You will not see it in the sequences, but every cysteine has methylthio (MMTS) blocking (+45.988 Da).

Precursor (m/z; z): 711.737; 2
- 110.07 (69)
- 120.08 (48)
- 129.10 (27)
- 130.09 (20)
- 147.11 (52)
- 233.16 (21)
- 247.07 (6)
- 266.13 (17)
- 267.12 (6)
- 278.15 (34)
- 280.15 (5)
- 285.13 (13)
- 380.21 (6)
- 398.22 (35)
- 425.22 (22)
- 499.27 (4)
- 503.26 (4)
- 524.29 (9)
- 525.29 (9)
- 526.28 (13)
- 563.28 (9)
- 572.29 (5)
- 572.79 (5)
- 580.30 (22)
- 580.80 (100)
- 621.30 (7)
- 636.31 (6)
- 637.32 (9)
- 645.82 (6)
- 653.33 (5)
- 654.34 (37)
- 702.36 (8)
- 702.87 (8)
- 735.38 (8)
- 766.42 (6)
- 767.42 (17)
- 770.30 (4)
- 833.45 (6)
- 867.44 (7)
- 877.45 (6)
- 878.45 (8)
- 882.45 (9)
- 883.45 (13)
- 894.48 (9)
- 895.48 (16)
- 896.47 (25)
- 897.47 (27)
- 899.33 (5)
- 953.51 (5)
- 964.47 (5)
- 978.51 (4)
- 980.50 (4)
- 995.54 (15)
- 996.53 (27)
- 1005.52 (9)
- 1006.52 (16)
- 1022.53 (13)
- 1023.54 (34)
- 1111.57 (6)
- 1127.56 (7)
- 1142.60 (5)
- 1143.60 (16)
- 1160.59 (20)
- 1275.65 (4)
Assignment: MDCQECPEGYR
Chance of being right: 90%
Next best: none found
Elemental formula: C54H83N15O20S5 | Theoretical neutral mass: 1421.4542 Da | Cleavages seen: 4 of 10 | Measured neutral mass: 1421.459 Da
Ions assigned:
- 110.07 (69) = ?
- 120.08 (48) = ?
- 129.10 (27) = ?
- 130.09 (20) = ?
- 147.11 (52) = ?
- 233.16 (21) = ?
- 247.07 (6) = b_2+
- 266.13 (17) = ?
- 267.12 (6) = ?
- 278.15 (34) = ?
- 280.15 (5) = ?
- 285.13 (13) = ?
- 380.21 (6) = ?
- 398.22 (35) = ?
- 425.22 (22) = ?
- 499.27 (4) = ?
- 503.26 (4) = ?
- 524.29 (9) = ?
- 525.29 (9) = ?
- 526.28 (13) = ?
- 563.28 (9) = ?
- 572.29 (5) = ?
- 572.79 (5) = ?
- 580.30 (22) = ?
- 580.80 (100) = ?
- 621.30 (7) = y_5+
- 636.31 (6) = ?
- 637.32 (9) = ?
- 645.82 (6) = ?
- 653.33 (5) = ?
- 654.34 (37) = ?
- 702.36 (8) = ?
- 702.87 (8) = ?
- 735.38 (8) = ?
- 766.42 (6) = ?
- 767.42 (17) = ?
- 770.30 (4) = y_6+
- 833.45 (6) = ?
- 867.44 (7) = ?
- 877.45 (6) = ?
- 878.45 (8) = ?
- 882.45 (9) = ?
- 883.45 (13) = ?
- 894.48 (9) = ?
- 895.48 (16) = ?
- 896.47 (25) = ?
- 897.47 (27) = ?
- 899.33 (5) = y_7+
- 953.51 (5) = ?
- 964.47 (5) = ?
- 978.51 (4) = ?
- 980.50 (4) = ?
- 995.54 (15) = ?
- 996.53 (27) = ?
- 1005.52 (9) = ?
- 1006.52 (16) = ?
- 1022.53 (13) = ?
- 1023.54 (34) = ?
- 1111.57 (6) = ?
- 1127.56 (7) = ?
- 1142.60 (5) = ?
- 1143.60 (16) = ?
- 1160.59 (20) = ?
- 1275.65 (4) = ?
Probable co-eluting peptide: IFHQQLEVFMK, charge 2, m/z 710.38; its peaks: 147.11 y_1+; 278.15 y_2+; 398.22 b_3+; 425.22 y_3+; 524.29 y_4+; 526.28 b_4+; 653.33 y_5+; 654.34 b_5+; 766.42 y_6+; 767.42 b_6+; 894.48 y_7+; 896.47 b_7+; 1022.53 y_8+; 1142.60 b_9+

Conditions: Source organism: Rattus norvegicus. The digestion used trypsin. Acquisition: HCD on Orbitrap Exploris 480.